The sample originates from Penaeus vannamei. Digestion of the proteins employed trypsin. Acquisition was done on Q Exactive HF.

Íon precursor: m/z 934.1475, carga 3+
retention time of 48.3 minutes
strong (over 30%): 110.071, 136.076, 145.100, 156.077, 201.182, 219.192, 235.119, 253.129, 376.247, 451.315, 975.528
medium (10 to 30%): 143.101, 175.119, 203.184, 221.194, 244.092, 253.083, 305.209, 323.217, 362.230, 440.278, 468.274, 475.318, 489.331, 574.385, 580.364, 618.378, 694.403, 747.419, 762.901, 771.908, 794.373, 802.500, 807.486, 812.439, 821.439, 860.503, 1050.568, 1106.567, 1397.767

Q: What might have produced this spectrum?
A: (itraq8)-ALEEIDMC(cam)QNEIDQLNEK(itraq8) [0.90]

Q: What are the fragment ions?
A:
- whole tag, 305.21
- b1, 376.25
- y1, 451.32
- y5^2, 468.27
- b2, 489.33
- y2, 580.36
- b3, 618.38
- y3, 694.40
- b4, 747.42
- y4, 807.49
- b5, 860.50
- b6, 975.53
- y6, 1050.57
- b7, 1106.57

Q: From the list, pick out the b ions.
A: b1, b2, b3, b4, b5, b6 and b7.

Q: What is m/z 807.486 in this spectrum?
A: m/z 807.486 is y4: the last 4 residues (LNEK), charge 1+.

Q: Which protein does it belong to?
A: Protein SET (C7M84_014680, A0A423SSR6), residues 33 to 50.